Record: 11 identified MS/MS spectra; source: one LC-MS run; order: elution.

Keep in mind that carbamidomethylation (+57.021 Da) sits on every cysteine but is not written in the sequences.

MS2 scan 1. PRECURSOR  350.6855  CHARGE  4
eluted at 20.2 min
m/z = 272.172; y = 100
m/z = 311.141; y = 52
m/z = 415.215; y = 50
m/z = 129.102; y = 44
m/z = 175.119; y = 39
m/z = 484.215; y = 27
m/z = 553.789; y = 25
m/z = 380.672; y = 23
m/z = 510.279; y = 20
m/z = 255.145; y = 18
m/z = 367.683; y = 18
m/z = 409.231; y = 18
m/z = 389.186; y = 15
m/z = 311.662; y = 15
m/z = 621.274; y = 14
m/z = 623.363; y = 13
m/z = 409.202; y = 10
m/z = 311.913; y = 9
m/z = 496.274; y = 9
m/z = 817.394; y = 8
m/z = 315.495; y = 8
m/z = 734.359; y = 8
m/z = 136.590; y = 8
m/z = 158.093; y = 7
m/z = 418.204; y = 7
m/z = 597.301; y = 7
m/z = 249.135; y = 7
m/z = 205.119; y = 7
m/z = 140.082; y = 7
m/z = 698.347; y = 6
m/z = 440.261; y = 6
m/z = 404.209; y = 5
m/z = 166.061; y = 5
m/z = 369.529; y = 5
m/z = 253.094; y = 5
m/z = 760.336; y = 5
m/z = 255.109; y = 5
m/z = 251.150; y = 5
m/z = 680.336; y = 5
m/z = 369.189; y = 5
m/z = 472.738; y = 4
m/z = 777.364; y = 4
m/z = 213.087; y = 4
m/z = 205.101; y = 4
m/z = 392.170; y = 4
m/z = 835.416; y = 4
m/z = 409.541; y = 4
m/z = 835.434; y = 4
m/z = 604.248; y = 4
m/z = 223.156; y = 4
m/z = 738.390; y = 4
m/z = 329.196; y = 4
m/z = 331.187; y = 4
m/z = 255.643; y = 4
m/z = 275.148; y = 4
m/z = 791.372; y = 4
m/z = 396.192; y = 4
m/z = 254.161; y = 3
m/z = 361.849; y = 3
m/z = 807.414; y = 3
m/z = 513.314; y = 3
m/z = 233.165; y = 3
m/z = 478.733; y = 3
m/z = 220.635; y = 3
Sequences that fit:
1) (+43.01)-IHDRPDITHPR - 99%
Error: +0.9 ppm
Ions assigned: 129.10 a1; 136.59 y2²⁺; 158.09 y1-NH3; 175.12 y1; 205.12 y3²⁺; 213.09 int(PD); 253.09 int(HD); 254.16 y2-H2O; 255.15 y2-NH3; 255.64 y4²⁺; 272.17 y2; 311.66 y10⁴⁺; 311.91 y10⁴⁺ M+1; 331.19 y8³⁺; 369.19 int(DRP); 369.53 y9³⁺; 380.67 b6-NH3²⁺; 389.19 b6²⁺; 409.23 y3; 415.22 y10³⁺; 484.22 int(DRPD); 496.27 y8²⁺; 510.28 y4; 553.79 y9²⁺; 623.36 y5; 738.39 y6; 760.34 b6-NH3; 777.36 b6

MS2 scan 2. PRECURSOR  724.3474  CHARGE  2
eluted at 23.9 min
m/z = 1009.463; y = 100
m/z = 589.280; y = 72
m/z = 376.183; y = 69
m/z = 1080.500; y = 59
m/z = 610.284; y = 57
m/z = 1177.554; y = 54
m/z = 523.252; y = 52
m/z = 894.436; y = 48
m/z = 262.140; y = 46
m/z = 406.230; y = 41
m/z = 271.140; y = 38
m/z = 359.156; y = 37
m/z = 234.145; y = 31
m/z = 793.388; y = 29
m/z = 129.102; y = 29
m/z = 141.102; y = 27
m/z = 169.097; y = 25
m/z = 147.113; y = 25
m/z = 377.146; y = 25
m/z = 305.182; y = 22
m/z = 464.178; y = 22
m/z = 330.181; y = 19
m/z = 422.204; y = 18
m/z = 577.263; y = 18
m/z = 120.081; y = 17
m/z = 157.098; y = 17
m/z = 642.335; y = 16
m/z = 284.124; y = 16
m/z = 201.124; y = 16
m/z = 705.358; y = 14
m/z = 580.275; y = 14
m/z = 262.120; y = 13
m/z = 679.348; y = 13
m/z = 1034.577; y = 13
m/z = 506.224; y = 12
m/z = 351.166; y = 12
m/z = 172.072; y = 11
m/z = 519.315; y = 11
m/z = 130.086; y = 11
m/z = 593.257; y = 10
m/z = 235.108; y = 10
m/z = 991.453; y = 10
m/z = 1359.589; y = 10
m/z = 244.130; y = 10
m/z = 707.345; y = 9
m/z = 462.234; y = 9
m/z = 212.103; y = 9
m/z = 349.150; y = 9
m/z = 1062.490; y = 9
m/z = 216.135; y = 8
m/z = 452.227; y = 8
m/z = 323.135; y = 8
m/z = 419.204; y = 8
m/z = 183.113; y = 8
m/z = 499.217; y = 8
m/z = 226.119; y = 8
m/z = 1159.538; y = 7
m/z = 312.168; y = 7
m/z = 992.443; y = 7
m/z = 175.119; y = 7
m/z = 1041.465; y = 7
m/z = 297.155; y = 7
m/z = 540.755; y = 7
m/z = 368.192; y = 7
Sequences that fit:
1) VGNPAN(+0.98)TNCLTASK - 99%
Error: +2.0 ppm
Ions assigned: 129.10 a2; 130.09 y1-NH3; 141.10 int(PA-CO); 147.11 y1; 157.10 b2; 169.10 int(PA); 172.07 int(GN); 212.10 int(NP); 216.14 y2-H2O; 234.15 y2; 271.14 b3; 284.12 int(PAN(+0.98)); 305.18 y3; 351.17 b4-NH3; 368.19 b4; 406.23 y4; 422.20 b5-NH3; 499.22 int(PAN(+0.98)TN); 519.32 y5; 540.76 y10²⁺; 580.28 y11-H2O²⁺; 589.28 y11²⁺; 679.35 y6; 793.39 y7; 894.44 y8; 991.45 y9-H2O; 992.44 y9-NH3; 1009.46 y9; 1062.49 y10-H2O; 1080.50 y10; 1159.54 y11-H2O; 1177.55 y11

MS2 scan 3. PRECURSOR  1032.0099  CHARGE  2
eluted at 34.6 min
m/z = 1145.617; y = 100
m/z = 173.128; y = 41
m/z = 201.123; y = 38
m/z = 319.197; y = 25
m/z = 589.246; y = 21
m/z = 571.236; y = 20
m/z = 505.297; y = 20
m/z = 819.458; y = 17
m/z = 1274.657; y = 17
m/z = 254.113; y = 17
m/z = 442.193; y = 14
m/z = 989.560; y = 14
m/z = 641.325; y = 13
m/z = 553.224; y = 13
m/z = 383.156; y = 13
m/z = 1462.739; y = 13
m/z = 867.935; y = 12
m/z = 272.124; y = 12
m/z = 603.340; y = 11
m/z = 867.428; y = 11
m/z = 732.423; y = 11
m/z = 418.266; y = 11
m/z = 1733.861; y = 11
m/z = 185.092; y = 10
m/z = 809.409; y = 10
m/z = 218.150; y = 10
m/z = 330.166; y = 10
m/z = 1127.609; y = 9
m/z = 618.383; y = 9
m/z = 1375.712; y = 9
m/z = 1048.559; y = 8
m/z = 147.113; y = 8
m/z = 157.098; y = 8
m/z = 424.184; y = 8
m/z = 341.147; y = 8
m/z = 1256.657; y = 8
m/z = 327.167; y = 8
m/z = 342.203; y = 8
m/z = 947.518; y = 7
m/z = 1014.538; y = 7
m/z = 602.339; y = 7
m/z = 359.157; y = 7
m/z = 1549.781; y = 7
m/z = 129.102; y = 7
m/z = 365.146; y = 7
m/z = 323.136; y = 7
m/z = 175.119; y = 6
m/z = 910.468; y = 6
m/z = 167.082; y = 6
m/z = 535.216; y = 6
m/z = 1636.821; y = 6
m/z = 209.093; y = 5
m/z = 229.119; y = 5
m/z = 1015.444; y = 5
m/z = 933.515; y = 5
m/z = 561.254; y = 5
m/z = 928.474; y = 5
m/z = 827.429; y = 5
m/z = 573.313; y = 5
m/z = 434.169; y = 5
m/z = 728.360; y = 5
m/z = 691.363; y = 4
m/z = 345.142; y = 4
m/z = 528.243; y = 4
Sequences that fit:
1) SLEPSSSTEPTQSNLSVTAK - 99%
Error: -0.7 ppm
Ions assigned: 129.10 y1-H2O; 147.11 y1; 157.10 int(PS-CO); 167.08 int(PS-H2O); 173.13 a2; 185.09 int(PS); 201.12 b2; 218.15 y2; 254.11 int(PSS-H2O); 272.12 int(PSS); 319.20 y3; 327.17 int(PTQ); 330.17 b3; 359.16 int(PSSS); 418.27 y4; 505.30 y5; 528.24 int(PTQSN); 573.31 y11²⁺; 589.25 int(PSSSTE); 618.38 y6; 641.33 int(PTQSNL); 732.42 y7; 819.46 y8; 867.43 y17²⁺; 867.94 y17²⁺ M+1; 947.52 y9; 1048.56 y10; 1127.61 y11-H2O; 1145.62 y11; 1256.66 y12-H2O; 1274.66 y12; 1375.71 y13; 1462.74 y14; 1549.78 y15; 1636.82 y16; 1733.86 y17

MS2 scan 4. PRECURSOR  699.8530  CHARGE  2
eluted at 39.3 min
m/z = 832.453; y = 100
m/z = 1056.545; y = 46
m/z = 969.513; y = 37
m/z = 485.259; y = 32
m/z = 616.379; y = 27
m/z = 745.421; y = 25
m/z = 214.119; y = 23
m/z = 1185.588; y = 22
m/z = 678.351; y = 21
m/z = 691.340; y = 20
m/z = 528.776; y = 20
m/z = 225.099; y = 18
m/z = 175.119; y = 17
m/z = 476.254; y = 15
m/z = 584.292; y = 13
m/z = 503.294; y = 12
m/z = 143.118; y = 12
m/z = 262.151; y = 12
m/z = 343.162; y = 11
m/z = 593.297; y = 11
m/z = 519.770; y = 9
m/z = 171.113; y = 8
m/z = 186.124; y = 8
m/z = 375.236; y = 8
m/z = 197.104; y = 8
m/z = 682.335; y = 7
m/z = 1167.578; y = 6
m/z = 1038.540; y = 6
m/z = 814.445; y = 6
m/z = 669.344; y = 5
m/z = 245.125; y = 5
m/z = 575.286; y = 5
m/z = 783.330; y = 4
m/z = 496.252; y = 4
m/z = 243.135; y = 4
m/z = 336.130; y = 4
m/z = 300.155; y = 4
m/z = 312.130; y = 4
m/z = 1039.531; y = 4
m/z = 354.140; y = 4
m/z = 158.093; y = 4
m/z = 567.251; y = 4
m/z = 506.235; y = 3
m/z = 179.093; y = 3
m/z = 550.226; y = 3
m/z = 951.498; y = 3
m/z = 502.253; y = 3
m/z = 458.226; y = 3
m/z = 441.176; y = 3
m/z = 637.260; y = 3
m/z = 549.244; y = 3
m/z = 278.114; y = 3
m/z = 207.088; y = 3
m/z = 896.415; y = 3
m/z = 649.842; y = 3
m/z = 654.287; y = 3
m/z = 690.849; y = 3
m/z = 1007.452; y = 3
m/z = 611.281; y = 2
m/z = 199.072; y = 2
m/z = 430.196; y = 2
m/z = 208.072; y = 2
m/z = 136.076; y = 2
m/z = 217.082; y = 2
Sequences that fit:
1) (+43.01)-GIESHSELQISR - 99%
Error: +1.1 ppm
Ions assigned: 158.09 y1-NH3; 175.12 y1; 186.12 a2; 197.10 int(SH-CO); 199.07 int(ES-H2O); 207.09 int(SH-H2O); 214.12 b2; 217.08 int(ES); 225.10 int(SH); 243.14 int(IE); 245.13 y2-NH3; 262.15 y2; 312.13 int(SHS); 336.13 int(ESH-H2O); 343.16 b3; 354.14 int(ESH); 375.24 y3; 430.20 b4; 441.18 int(ESHS); 458.23 int(SELQ); 476.25 y8-H2O²⁺; 485.26 y8²⁺; 503.29 y4; 519.77 y9-H2O²⁺; 528.78 y9²⁺; 549.24 b5-H2O; 567.25 b5; 584.29 y10-H2O²⁺; 593.30 y10²⁺; 616.38 y5; 649.84 y11²⁺; 654.29 b6; 690.85 p-H2O²⁺; 691.34 p-NH3²⁺; 745.42 y6; 783.33 b7; 814.45 y7-H2O; 832.45 y7; 896.42 b8; 951.50 y8-H2O; 969.51 y8; 1007.45 b9-NH3; 1038.54 y9-H2O; 1056.55 y9; 1167.58 y10-H2O; 1185.59 y10

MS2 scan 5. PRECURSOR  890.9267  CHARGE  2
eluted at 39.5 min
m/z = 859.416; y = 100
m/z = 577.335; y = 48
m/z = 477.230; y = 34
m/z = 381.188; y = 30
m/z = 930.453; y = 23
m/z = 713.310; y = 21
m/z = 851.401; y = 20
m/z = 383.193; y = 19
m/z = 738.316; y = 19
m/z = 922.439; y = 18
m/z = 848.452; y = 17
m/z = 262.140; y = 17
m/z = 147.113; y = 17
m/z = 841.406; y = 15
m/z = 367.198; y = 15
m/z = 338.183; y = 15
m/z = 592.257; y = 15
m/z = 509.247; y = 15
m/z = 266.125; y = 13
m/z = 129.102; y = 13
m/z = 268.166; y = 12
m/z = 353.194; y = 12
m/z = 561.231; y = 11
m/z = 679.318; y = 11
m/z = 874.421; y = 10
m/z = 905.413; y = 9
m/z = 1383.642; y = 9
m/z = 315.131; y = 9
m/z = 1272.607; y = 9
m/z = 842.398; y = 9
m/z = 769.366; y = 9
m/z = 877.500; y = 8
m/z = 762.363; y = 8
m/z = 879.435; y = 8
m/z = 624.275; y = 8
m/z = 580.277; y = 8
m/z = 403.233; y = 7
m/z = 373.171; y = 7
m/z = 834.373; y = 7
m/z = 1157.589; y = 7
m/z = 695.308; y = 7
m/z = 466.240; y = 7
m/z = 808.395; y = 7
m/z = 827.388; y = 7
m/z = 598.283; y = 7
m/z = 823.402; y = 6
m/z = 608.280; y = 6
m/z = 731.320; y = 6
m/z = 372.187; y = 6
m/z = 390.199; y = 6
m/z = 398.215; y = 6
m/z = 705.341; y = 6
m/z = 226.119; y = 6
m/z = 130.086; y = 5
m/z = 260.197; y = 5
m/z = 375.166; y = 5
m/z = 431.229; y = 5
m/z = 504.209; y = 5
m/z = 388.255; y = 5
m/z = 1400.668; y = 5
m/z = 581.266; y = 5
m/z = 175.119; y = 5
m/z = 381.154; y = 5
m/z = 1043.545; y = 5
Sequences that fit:
1) (+43.01)-SLHQDNLAPGLDSQDK - 99%
Error: +0.1 ppm
Ions assigned: 129.10 y1-H2O; 130.09 y1-NH3; 147.11 y1; 226.12 b2-H2O; 262.14 y2; 266.13 int(HQ); 268.17 int(PGL); 353.19 a3; 372.19 y3-H2O; 373.17 y3-NH3; 381.15 int(HQD); 381.19 b3; 383.19 int(PGLD); 390.20 y3; 477.23 y4; 509.25 b4; 592.26 y5; 598.28 int(PGLDSQ); 624.28 b5; 705.34 y6; 738.32 b6; 762.36 y7; 769.37 y14²⁺; 823.40 a7; 834.37 b7-NH3; 841.41 y8-H2O; 842.40 y8-NH3; 851.40 b7; 859.42 y8; 905.41 b8-NH3; 922.44 b8; 930.45 y9; 1043.55 y10; 1157.59 y11; 1272.61 y12; 1383.64 y13-NH3; 1400.67 y13

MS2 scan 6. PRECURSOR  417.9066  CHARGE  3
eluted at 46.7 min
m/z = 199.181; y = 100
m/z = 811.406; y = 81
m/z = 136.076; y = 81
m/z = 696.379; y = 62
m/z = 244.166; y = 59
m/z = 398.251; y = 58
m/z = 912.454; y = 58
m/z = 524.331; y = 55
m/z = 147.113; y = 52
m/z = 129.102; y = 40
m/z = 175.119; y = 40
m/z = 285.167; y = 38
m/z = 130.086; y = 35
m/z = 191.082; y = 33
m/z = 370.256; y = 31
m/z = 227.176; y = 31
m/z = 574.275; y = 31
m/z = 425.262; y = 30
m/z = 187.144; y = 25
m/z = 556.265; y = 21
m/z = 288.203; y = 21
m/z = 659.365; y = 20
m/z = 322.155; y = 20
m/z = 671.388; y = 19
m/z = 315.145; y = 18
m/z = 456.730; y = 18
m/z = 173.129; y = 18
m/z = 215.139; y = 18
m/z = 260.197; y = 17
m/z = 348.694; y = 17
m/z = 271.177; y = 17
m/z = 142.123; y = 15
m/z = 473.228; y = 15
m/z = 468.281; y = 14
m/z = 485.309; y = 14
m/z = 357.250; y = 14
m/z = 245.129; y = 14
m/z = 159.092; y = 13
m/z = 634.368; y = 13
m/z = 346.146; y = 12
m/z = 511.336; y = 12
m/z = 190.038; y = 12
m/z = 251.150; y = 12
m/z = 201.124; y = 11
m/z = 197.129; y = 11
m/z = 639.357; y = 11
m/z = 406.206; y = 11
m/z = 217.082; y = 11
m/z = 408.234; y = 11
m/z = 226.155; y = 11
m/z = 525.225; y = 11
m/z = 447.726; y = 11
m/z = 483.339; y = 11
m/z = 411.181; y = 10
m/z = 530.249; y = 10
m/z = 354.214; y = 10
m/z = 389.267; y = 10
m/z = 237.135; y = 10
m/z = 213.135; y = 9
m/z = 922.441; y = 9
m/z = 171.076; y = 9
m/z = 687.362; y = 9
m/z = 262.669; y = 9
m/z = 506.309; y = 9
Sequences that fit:
1) LLLTDGDVHIR - 99%
Error: -0.3 ppm
Ions assigned: 175.12 y1; 199.18 a2; 213.14 y3²⁺; 227.18 b2; 262.67 y4²⁺; 271.18 y2-NH3; 288.20 y2; 348.69 y6²⁺; 406.21 y7²⁺; 408.23 y3-NH3; 425.26 y3; 447.73 y8-H2O²⁺; 456.73 y8²⁺; 524.33 y4; 639.36 y5; 696.38 y6; 811.41 y7; 912.45 y8

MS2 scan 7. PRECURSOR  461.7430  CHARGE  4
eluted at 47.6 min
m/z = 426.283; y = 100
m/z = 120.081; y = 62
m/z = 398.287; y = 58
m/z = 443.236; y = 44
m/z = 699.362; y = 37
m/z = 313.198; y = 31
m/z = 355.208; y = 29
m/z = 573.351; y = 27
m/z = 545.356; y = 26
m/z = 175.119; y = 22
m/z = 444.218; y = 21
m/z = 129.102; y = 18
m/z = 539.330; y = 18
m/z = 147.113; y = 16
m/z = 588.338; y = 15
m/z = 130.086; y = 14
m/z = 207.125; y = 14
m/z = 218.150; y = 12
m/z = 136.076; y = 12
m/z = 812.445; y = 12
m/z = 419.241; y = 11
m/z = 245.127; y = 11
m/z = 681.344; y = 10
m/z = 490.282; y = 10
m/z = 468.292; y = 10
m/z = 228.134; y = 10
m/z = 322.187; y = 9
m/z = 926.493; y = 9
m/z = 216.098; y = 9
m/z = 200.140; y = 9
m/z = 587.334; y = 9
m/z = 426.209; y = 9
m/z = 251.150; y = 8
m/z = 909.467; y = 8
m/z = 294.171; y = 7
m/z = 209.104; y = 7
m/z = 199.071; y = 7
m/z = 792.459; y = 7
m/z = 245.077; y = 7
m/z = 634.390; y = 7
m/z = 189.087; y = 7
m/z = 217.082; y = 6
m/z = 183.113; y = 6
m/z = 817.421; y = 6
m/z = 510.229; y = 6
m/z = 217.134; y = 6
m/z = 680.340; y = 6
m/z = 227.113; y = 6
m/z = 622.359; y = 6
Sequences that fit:
1) (+43.01)-LVGLFEDTNLCAIHAK - 90%
Error: +7.1 ppm
Ions assigned: 120.08 F immonium; 129.10 a1; 130.09 y1-NH3; 147.11 y1; 200.14 y2-H2O; 218.15 y2; 322.19 int(AIH); 355.21 y3; 468.29 y4; 539.33 y5; 699.36 y6; 812.45 y7; 909.47 y8-NH3; 926.49 y8
Probably co-isolated: VEHGSVALPAIMR, charge 3, m/z 460.59; its peaks: 175.12 y1; 419.24 y3; 490.28 y4; 510.23 b5; 587.33 y5; 680.34 b7

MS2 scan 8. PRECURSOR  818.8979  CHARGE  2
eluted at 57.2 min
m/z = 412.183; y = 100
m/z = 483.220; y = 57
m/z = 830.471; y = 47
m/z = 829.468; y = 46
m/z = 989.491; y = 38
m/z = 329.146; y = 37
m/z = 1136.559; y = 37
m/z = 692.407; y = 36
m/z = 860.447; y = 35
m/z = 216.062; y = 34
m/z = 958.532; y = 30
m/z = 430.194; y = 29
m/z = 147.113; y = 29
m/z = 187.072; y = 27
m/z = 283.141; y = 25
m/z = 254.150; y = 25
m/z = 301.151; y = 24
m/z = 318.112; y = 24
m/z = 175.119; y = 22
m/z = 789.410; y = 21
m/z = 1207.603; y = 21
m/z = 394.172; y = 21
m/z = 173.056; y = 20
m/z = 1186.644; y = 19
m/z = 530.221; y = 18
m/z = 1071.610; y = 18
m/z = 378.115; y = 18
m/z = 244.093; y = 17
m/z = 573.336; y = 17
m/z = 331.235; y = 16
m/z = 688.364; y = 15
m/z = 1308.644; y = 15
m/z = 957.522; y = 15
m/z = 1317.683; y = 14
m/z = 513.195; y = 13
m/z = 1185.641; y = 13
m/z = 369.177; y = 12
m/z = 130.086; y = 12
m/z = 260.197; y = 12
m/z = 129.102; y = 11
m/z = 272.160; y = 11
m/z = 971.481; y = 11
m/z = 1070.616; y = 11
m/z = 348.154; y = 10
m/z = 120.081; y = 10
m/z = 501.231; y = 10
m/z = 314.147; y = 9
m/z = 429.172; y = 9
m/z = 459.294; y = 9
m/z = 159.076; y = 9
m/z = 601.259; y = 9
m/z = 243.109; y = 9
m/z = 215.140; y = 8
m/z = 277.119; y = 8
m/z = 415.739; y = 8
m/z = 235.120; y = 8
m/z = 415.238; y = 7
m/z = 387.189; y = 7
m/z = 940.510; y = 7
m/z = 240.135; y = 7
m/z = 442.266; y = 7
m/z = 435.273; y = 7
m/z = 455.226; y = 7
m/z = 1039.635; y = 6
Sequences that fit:
1) (+43.01)-DGLTAFEATDNQAIK - 99%
Error: +4.4 ppm
Ions assigned: 120.08 F immonium; 129.10 y1-H2O; 130.09 y1-NH3; 147.11 y1; 215.14 int(LT); 216.06 b2; 243.11 int(NQ); 254.15 int(GLT-H2O); 260.20 y2; 272.16 int(GLT); 277.12 int(FE); 301.15 a3; 314.15 int(NQA); 329.15 b3; 331.24 y3; 348.15 int(AFE); 412.18 b4-H2O; 429.17 int(DNQA); 430.19 b4; 442.27 y4-NH3; 459.29 y4; 483.22 b5-H2O; 501.23 b5; 573.34 y5; 688.36 y6; 789.41 y7; 860.45 y8; 971.48 y9-H2O; 989.49 y9; 1136.56 y10; 1207.60 y11; 1308.64 y12

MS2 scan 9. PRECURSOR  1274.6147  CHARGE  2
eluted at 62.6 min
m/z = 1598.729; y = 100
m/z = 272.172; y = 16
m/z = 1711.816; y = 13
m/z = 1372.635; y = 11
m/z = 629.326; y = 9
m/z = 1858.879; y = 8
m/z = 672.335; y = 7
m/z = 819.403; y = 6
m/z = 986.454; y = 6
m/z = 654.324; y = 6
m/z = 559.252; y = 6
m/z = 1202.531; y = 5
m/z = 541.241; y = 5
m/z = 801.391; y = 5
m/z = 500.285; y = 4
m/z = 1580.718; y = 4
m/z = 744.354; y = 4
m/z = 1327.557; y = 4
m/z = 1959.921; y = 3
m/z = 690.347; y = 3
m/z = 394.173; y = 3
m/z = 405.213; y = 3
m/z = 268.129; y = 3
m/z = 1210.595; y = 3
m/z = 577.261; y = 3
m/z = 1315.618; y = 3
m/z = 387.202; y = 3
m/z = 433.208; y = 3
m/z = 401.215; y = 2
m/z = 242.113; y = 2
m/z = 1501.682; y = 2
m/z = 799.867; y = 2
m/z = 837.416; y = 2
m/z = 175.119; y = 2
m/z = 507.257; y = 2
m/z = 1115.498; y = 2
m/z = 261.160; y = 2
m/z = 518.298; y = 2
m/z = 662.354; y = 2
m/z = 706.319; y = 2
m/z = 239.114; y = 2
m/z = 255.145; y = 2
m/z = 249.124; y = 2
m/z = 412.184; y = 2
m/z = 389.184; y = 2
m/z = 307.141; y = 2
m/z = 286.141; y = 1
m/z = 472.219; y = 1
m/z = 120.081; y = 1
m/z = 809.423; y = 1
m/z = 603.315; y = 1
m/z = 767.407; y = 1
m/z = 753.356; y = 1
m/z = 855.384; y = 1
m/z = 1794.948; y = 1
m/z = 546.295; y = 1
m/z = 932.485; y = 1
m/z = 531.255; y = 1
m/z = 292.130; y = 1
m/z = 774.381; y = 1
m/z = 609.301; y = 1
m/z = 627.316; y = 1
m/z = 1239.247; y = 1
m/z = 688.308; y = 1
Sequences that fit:
1) LFSGPSTFIPEGLSENQDEVEPR - 99%
Error: +0.8 ppm
Ions assigned: 120.08 F immonium; 175.12 y1; 242.11 int(SGP); 249.12 int(TF); 255.15 y2-NH3; 261.16 b2; 268.13 int(PST-H2O); 272.17 y2; 286.14 int(PST); 292.13 int(FSG); 387.20 b4-H2O; 389.18 int(FSGP); 401.22 y3; 405.21 b4; 433.21 int(PSTF); 500.29 y4; 546.30 int(PSTFI); 629.33 y5; 662.35 a7; 672.34 b7-H2O; 690.35 b7; 744.35 y6; 799.87 y14²⁺; 809.42 a8; 819.40 b8-H2O; 837.42 b8; 855.38 y7-NH3; 932.49 b9-H2O; 986.45 y8; 1115.50 y9; 1202.53 y10; 1315.62 y11; 1372.64 y12; 1501.68 y13; 1580.72 y14-H2O; 1598.73 y14; 1711.82 y15; 1858.88 y16; 1959.92 y17

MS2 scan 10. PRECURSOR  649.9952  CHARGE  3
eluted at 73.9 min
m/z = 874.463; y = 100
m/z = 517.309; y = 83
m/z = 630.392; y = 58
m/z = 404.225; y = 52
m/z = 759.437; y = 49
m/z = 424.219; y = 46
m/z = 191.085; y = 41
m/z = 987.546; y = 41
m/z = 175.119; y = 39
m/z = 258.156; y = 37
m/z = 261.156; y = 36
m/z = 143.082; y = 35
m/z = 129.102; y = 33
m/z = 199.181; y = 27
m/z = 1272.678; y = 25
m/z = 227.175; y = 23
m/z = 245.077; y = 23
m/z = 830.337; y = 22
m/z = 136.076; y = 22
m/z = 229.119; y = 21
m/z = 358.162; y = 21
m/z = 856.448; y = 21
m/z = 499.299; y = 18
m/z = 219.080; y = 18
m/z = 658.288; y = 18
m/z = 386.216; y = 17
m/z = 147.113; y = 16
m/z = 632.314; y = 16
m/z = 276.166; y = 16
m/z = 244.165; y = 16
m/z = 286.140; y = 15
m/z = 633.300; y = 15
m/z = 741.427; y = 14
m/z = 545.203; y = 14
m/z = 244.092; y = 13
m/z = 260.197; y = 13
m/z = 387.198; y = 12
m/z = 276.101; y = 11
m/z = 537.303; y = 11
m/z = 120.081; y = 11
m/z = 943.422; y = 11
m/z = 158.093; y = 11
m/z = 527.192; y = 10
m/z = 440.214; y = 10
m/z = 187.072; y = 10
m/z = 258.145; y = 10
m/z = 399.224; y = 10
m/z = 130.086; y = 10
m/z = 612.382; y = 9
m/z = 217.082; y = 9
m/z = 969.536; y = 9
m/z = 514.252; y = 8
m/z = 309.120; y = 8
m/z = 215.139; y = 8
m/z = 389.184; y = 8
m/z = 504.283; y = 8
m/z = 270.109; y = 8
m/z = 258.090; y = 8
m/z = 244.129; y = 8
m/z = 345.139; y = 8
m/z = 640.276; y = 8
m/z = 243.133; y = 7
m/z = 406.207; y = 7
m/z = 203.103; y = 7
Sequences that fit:
1) SMGEGTIN(+0.98)GLLDELLQTR - 99%
Error: +1.0 ppm
Ions assigned: 158.09 y1-NH3; 175.12 y1; 187.07 int(GE); 191.09 a2; 199.18 int(LL-CO); 215.14 int(TI); 217.08 int(DE-CO); 219.08 b2; 227.18 int(LL); 229.12 int(IN(+0.98)); 243.13 int(EL); 244.09 int(GEG); 245.08 int(DE); 258.09 b3-H2O; 258.16 y2-H2O; 276.10 b3; 276.17 y2; 286.14 int(IN(+0.98)G); 345.14 int(GEGT); 358.16 int(LDE); 386.22 y3-H2O; 387.20 y3-NH3; 399.22 int(IN(+0.98)GL); 404.23 y3; 499.30 y4-H2O; 517.31 y4; 545.20 b6-H2O; 612.38 y5-H2O; 630.39 y5; 658.29 b7-H2O; 741.43 y6-H2O; 759.44 y6; 830.34 b9-H2O; 856.45 y7-H2O; 874.46 y7; 943.42 b10-H2O; 969.54 y8-H2O; 987.55 y8; 1272.68 y11

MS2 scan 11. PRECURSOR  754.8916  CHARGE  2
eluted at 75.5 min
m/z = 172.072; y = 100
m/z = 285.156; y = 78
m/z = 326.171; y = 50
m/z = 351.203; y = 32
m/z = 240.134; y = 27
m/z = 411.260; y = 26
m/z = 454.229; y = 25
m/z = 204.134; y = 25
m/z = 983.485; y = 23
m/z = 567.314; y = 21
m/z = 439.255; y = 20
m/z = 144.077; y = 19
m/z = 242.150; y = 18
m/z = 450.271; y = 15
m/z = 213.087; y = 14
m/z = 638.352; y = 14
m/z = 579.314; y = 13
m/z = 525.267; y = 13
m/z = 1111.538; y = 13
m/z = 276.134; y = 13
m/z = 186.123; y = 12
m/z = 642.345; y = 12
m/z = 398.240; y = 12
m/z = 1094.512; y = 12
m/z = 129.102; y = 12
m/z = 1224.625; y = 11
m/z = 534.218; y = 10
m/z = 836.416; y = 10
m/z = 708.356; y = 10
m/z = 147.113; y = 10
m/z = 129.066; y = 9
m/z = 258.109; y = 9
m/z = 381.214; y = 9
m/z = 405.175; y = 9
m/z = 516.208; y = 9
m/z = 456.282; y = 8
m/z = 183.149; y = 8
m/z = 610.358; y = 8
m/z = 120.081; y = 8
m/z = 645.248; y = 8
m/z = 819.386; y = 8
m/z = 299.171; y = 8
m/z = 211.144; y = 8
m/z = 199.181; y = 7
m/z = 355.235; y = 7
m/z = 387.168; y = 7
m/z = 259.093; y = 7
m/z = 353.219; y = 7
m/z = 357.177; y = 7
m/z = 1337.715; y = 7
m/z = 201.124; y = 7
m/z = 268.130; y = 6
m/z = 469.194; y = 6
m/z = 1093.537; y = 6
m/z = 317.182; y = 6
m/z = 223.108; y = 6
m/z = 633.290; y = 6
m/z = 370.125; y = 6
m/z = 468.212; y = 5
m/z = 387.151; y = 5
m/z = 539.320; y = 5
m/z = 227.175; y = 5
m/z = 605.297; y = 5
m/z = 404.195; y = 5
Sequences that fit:
1) (+43.01)-QLLQFQEEVFGK - 99%
Error: +1.0 ppm
Ions assigned: 120.08 F immonium; 129.10 y1-H2O; 144.08 a1; 147.11 y1; 172.07 b1; 186.12 y2-H2O; 199.18 int(LL-CO); 204.13 y2; 227.18 int(LL); 242.15 int(LQ); 258.11 int(QE); 259.09 int(EE); 268.13 b2-NH3; 276.13 int(QF); 285.16 b2; 351.20 y3; 355.24 int(LLQ); 381.21 b3-NH3; 387.15 int(QEE); 387.17 int(FQE-H2O); 398.24 b3; 404.20 int(QFQ); 405.18 int(FQE); 450.27 y4; 534.22 int(FQEE); 579.31 y5; 708.36 y6; 819.39 y7-NH3; 836.42 y7; 983.49 y8; 1093.54 y9-H2O; 1094.51 y9-NH3; 1111.54 y9; 1224.63 y10; 1337.72 y11

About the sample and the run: In terms of species, the sample is from Homo sapiens. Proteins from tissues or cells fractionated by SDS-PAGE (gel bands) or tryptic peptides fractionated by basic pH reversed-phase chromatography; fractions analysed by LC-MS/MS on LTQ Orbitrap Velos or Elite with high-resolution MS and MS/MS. Fragmented using HCD.